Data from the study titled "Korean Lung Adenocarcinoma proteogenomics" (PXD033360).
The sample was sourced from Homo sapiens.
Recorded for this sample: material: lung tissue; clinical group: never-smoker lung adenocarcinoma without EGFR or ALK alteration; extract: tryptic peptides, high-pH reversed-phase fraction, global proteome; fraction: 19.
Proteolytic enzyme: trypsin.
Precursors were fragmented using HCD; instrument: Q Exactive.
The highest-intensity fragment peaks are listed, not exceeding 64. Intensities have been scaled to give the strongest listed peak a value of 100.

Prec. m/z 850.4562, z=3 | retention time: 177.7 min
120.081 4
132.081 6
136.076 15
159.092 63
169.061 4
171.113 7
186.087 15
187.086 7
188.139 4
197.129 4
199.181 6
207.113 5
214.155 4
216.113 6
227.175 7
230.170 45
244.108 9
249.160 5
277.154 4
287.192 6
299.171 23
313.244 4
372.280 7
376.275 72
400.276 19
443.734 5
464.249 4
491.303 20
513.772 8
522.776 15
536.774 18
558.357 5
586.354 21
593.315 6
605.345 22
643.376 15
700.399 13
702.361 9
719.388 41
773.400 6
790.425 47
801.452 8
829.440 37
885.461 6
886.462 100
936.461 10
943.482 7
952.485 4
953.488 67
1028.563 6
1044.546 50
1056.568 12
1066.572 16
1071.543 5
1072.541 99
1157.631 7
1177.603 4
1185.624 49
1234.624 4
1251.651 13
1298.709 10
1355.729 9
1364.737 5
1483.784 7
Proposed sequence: (+229.16)-GLWGGEGWILGQIYANNDK(+229.16) (confident, 99%)
Chemical formula: C112[13C]8H179N27[15N]2O32 | Theoretical neutral mass: 2548.3480 Da | Error: -0.5 ppm | Intensity explained: 87% | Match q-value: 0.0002 | Protein: Large ribosomal subunit protein bL28m (MRPL28, Q13084) | Protein positions: 78-96 | Taxon: Homo sapiens
Identified fragments:
b7: 886.462
b8: 1072.541
y1: 376.275
y6: 953.488
immonium W: 159.092
a8: 1044.546
b9: 1185.624
y5: 790.425
intact tag: 230.170
y4: 719.388
b6: 829.440
internal LGQ: 299.171
y3: 605.345
b3: 586.354
y2: 491.303
b2: 400.276
y7: 1066.572
internal GQ: 186.087
b4: 643.376
immonium Y: 136.076
y9: 1251.651
b5: 700.399
b10: 1298.709
y6-NH3: 936.461
internal WG: 244.108
y4-NH3: 702.361
b11: 1355.729
a9: 1157.631
b12: 1483.784
internal LG: 171.113
a2: 372.280
internal IL: 227.175
y5-NH3: 773.400
internal WG-CO: 216.113
b1: 287.192
internal IL-CO: 199.181
internal IY-CO: 249.160
y10: 1364.737
a3: 558.357
y9-NH3: 1234.624
internal IY: 277.154
y8-NH3: 1177.603